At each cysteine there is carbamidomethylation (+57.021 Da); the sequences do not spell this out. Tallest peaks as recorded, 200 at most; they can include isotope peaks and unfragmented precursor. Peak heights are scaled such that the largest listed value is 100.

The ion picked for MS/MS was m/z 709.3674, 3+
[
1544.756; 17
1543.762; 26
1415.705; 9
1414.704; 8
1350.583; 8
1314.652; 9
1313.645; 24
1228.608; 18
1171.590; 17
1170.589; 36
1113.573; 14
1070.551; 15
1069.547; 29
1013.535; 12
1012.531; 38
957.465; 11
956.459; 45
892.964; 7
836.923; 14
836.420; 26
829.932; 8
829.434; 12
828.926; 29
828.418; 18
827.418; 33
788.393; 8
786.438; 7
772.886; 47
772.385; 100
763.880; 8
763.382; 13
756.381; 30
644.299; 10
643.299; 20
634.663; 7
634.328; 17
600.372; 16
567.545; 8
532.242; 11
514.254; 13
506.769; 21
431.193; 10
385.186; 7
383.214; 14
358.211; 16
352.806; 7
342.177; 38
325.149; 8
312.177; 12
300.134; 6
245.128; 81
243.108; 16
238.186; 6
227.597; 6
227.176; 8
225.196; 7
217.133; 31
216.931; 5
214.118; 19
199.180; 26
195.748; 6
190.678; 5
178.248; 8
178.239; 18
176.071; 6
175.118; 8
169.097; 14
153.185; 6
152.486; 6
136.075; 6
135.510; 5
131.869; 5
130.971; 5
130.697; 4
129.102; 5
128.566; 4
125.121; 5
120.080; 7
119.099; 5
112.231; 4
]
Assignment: no reliable match
Observed mass: 2125.080 Da

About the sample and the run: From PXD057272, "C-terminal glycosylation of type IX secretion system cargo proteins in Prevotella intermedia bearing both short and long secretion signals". The sample was prepared from Prevotella intermedia ATCC 25611 = DSM 20706. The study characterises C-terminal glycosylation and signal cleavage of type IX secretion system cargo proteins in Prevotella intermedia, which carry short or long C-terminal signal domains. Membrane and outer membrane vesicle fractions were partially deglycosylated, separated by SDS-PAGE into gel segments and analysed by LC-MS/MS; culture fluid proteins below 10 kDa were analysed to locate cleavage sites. Recorded for this sample: strain: ATCC 25611; medium: brain-heart infusion and tryptic soy broth with hemin, vitamin K and cysteine; time: 24 h growth. Proteins were cut into peptides with trypsin. How were the spectra acquired? On Orbitrap Fusion Lumos, using HCD.